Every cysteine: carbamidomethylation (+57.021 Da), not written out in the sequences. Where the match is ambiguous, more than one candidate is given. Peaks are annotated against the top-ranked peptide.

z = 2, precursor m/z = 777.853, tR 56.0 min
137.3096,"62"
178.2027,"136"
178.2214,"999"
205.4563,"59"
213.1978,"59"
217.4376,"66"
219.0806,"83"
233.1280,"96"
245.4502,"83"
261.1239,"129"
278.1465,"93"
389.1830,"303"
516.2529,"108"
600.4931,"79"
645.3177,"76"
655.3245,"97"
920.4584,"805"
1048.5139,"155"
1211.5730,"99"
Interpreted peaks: {"a_2": 219.0806, "internal PYQ": 389.1830, "y_8-NH3^2": 516.2529, "y_7": 920.4584, "y_8": 1048.5139, "y_9": 1211.5730}
Best match: DMPYQPFSK(gg)GDR, 90%
Intensity explained: 43%
Cleavages seen: 3 of 11
From protein: Eukaryotic translation initiation factor 3 subunit D (EIF3D, O15371)
Position in protein: 27-38
Stretches of unproven order: D1-P3, P6-R12

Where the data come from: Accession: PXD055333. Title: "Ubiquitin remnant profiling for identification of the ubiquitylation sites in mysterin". Species: Homo sapiens. Conditions of this sample: strain: HEK293T; material: cells; genotype: mysterin wild type overexpression; extract: K-ε-GG ubiquitin remnant peptide enrichment. The enzyme used for digestion was trypsin. Measured on Orbitrap Fusion Lumos (HCD).